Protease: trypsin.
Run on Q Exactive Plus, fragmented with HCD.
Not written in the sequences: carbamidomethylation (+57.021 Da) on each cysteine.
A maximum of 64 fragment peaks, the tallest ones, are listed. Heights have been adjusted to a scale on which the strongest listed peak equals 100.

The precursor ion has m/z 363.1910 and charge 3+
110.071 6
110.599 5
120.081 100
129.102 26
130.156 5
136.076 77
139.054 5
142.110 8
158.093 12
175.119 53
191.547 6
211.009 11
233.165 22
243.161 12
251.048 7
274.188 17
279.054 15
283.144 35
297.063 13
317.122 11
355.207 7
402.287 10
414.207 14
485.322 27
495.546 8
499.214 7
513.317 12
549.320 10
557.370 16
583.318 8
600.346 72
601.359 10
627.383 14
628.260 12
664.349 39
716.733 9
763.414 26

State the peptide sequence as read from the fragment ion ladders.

With m/z 363.1910 and charge 3+, the precursor has a neutral mass of 1086.551 Da.

y series from the C-terminal end, starting value H2O + H+ (19.018):
y1 175.119: +156.101 = R
y2 274.188: +99.069 = V
y3 402.287: +128.099 = K
y4 549.320: +147.033 = M(+15.99)
y5 664.349: +115.029 = D
The last y ion falls 423.21 short of MH+, which corresponds to residues left unassigned

Putting the steps together: [423.21 Da]DM(+15.99)KVR. This is not a full sequence.

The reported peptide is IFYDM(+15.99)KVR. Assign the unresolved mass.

Gap 423.21 -> IFY (423.216)
Peptide mass: 1086.553 Da (calculated).

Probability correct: 0.99
Peak identities: 120.081: imm. F, 136.076: imm. Y, 158.093: y1-NH3, 175.119: y1, 233.165: a2, 274.188: y2, 402.287: y3, 414.207: y6²⁺, 485.322: y4-CH4SO, 549.320: y4, 600.346: y5-CH4SO, 664.349: y5, 763.414: y6-CH4SO